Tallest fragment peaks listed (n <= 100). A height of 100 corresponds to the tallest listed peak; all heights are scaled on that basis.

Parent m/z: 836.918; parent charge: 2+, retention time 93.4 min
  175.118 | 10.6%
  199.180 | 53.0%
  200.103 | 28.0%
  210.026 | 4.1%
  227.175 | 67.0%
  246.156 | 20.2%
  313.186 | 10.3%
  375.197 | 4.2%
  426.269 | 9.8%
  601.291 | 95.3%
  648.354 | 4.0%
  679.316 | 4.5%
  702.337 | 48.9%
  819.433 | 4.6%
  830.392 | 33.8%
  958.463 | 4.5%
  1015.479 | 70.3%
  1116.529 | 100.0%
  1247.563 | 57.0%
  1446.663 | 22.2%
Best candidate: LLAQMTGQQTPEEAR 99%
Chemical formula: C69H117N21O25S | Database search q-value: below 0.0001 | Source protein: Acetyl-coenzyme A carboxylase carboxyl transferase subunit beta (accD, Q88LD9) | Location: 277-291 | Species: Pseudomonas putida | Order not fixed by the main ion series: A3-Q4, P11-E12
Fragment assignments: y1 = 175.118, y2 = 246.156, y3 = 375.197, y5 = 601.291, y6 = 702.337, y7 = 830.392, y8 = 958.463, y9 = 1015.479, y10 = 1116.529, y11 = 1247.563, y13 = 1446.663, b2 = 227.175, b4 = 426.269, y12-18^2 = 679.316, a2 = 199.180, int AQ = 200.103, int LAQ = 313.186

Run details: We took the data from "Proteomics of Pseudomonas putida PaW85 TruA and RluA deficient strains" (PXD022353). Species sampled: Pseudomonas putida KT2440. Proteins were proteolysed with trypsin. Mass spectrometer used: LTQ Orbitrap XL.